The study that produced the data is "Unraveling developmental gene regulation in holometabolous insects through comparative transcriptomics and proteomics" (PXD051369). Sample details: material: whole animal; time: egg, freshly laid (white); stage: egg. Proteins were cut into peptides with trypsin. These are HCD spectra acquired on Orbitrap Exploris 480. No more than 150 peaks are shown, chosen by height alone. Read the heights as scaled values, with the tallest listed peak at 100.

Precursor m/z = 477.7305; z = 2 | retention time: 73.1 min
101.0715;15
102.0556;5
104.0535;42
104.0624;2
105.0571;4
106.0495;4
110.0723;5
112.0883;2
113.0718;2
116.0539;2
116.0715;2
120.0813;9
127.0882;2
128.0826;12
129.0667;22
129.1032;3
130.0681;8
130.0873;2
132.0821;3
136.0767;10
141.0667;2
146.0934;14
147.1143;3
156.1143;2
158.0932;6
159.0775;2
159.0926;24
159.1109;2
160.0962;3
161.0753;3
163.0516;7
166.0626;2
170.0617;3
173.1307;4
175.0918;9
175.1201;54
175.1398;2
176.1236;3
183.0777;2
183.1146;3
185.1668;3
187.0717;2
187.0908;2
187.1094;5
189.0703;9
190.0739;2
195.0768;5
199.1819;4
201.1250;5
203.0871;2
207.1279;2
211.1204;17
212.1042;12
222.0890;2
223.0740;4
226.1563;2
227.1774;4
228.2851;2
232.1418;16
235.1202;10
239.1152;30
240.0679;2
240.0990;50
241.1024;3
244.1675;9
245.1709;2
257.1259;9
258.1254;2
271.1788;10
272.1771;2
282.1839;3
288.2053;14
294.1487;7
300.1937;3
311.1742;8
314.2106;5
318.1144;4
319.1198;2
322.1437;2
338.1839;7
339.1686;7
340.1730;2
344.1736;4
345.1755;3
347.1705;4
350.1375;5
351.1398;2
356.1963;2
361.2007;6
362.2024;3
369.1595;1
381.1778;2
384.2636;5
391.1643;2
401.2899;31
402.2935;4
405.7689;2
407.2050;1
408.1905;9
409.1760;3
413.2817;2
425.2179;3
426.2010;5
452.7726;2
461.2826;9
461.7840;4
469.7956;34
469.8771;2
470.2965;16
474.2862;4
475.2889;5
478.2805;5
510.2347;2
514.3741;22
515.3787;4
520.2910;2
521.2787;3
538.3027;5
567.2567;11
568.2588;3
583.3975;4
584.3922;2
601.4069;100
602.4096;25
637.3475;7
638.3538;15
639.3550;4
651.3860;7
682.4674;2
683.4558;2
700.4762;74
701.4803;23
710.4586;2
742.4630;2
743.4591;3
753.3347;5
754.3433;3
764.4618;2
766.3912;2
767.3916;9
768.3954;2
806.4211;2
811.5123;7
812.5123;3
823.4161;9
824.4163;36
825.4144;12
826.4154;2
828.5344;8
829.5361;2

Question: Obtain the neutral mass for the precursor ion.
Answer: 953.446 Da, which is the difference m/z − 1.00728 multiplied by 2.

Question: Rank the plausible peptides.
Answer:
1) MGEYIWR (confident)

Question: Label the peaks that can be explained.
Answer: y1 (175.1201), immonium M (104.0535), immonium W (159.0926), immonium Y (136.0767), b2 (189.0703), y6 (823.4161), y4 (637.3475), y1-NH3 (158.0932), y2 (361.2007), immonium E (102.0556), immonium M iso1 (105.0571), y3 (474.2862), b3 (318.1144), y2-NH3 (344.1736), y1 iso1 (176.1236), immonium W iso1 (160.0962), y2 iso1 (362.2024), a2 (161.0753), y5 (766.3912), immonium R-NH3 (112.0883), b2 iso1 (190.0739), b3 iso1 (319.1198)

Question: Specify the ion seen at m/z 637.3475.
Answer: The ion y4 gives the peak at m/z 637.3475; it corresponds to the last 4 residues (YIWR), charge 1+.

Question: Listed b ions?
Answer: b2 and b3.

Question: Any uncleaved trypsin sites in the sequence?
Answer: Count: 0.

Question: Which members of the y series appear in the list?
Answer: y1, y2, y3, y4, y5 and y6.